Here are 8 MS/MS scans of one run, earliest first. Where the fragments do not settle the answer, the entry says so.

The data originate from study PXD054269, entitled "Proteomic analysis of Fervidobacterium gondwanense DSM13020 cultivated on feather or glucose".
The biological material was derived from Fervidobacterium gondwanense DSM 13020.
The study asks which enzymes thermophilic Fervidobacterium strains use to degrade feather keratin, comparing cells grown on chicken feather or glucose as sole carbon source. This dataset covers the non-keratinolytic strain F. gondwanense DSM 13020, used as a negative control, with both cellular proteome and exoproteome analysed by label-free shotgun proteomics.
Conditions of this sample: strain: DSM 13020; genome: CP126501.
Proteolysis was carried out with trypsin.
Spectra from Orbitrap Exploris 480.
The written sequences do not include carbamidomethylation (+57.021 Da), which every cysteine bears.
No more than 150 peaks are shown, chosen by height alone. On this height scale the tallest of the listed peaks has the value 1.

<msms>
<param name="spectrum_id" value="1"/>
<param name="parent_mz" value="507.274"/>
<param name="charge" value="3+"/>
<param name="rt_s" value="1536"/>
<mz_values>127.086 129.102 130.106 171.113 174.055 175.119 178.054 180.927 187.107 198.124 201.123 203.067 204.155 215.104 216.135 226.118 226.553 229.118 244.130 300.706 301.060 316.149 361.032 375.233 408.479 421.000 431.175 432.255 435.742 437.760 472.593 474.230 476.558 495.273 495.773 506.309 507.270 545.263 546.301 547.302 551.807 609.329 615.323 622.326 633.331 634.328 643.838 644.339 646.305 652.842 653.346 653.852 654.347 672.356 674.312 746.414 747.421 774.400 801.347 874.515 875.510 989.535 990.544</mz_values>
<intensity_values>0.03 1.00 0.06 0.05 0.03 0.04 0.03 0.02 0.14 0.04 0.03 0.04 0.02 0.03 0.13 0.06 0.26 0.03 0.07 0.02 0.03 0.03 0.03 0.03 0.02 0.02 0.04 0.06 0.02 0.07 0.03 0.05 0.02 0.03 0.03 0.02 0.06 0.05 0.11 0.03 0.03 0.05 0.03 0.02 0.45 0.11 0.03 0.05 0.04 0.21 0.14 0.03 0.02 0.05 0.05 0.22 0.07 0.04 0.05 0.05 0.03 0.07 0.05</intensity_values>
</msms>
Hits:
- SKSDIDKISNGLSR [confident]
Marked peaks: internal GL (171.113); y1 (175.119); b2-H2O (198.124); internal IS (201.123); internal SD (203.067); b2 (216.135); internal DI (229.118); internal DK (244.130); internal SDI (316.149); y3 (375.233); internal SDID (431.175); y4 (432.255); y8²⁺ (437.760); y9²⁺ (495.273); y9²⁺ iso1 (495.773); y5 (546.301); y5 iso1 (547.302); y10²⁺ (551.807); y11²⁺ (609.329); y6-H2O (615.323); y6 (633.331); y12-H2O²⁺ (643.838); y12-NH3²⁺ (644.339); b6 (646.305); y12²⁺ (652.842); y12²⁺ iso1 (653.346); y12²⁺ iso2 (653.852); y7 (746.414); y7 iso1 (747.421); b7 (774.400); y8 (874.515); y9 (989.535); y9 iso1 (990.544)

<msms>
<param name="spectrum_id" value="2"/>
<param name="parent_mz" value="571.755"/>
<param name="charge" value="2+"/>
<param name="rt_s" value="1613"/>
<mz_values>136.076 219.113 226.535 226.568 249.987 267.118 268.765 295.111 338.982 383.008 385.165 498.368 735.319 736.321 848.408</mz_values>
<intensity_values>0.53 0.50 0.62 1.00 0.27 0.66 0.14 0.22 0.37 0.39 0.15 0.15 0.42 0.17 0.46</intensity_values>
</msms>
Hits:
- YMLSENEEK [probable]
Marked peaks: imm Y (136.076); a2 (267.118); b2 (295.111); y6 (735.319); y6 iso1 (736.321); y7 (848.408)

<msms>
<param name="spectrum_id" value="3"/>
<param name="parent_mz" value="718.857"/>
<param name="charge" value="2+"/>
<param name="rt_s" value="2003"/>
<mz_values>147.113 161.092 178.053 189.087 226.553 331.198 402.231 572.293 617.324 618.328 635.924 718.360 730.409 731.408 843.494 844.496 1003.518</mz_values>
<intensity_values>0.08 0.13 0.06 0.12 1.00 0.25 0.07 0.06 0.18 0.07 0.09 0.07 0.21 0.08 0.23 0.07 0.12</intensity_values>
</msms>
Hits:
- TSSGTCLLTNAPSK [confident]
Marked peaks: y1 (147.113); a2 (161.092); b2 (189.087); y3 (331.198); y4 (402.231); y11-H2O²⁺ (572.293); y6 (617.324); y6 iso1 (618.328); y7 (730.409); y7 iso1 (731.408); y8 (843.494); y8 iso1 (844.496); y9 (1003.518)

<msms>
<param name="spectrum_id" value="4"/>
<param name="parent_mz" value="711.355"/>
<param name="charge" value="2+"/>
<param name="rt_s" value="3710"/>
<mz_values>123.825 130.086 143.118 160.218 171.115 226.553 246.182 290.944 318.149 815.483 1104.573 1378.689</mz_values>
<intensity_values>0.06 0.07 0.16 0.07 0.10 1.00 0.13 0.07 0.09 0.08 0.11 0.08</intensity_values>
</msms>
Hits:
- AVM(ox)CEIDELVVK [probable]
Marked peaks: y1-NH3 (130.086); a2 (143.118); b2 (171.115); y2 (246.182); b3 (318.149); y7 (815.483); y9 (1104.573)

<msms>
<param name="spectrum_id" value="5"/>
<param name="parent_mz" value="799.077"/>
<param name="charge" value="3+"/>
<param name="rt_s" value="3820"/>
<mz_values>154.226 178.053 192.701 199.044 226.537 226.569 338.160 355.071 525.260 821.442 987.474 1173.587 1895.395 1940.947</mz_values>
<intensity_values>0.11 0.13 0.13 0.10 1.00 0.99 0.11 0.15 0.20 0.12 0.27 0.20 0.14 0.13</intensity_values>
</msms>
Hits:
- VGPEKPNVSQSVSVSFDIYNTK [possible]
Marked peaks: y4 (525.260); b8 (821.442); y8 (987.474); y10 (1173.587)

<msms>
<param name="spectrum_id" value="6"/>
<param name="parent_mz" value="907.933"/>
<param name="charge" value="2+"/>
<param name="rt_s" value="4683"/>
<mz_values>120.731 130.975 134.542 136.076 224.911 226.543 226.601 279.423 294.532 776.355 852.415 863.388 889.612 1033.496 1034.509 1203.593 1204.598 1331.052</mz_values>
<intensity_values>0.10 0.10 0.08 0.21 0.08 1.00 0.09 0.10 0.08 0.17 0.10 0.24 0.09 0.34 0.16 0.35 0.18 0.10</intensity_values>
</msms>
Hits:
- DYYGIGLGISGQDDVSR [probable]
Marked peaks: imm Y (136.076); y7 (776.355); y8 (863.388); y10 (1033.496); y12 (1203.593); y12 iso1 (1204.598)

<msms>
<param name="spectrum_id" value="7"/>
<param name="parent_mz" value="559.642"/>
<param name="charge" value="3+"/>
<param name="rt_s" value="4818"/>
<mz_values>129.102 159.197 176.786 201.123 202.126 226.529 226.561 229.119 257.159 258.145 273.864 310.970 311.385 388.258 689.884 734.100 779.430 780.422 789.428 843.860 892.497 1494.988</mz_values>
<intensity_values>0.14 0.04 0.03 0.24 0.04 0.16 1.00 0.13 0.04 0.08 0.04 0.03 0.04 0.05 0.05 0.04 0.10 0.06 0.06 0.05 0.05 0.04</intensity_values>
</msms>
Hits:
- VEADLEKIYEVLQK [probable]
Marked peaks: y1-H2O (129.102); a2 (201.123); a2 iso1 (202.126); b2 (229.119); y2-NH3 (258.145); y3 (388.258); y6 (779.430); y13-H2O²⁺ (780.422); y13²⁺ (789.428)

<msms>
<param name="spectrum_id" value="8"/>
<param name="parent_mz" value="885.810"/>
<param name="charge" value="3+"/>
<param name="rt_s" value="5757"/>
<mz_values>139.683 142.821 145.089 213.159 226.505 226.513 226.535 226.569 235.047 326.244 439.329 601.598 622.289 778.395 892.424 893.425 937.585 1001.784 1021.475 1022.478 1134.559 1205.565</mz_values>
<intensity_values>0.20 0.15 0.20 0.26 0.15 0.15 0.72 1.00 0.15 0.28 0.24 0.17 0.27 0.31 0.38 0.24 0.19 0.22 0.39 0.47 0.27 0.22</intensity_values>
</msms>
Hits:
- VLIIVGGTQINNDLAIENGVDAGFGR [probable]
Marked peaks: b2 (213.159); b3 (326.244); b4 (439.329); y6 (622.289); y8 (778.395); y9 (892.424); y9 iso1 (893.425); y10 (1021.475); y20-NH3²⁺ (1022.478); y11 (1134.559)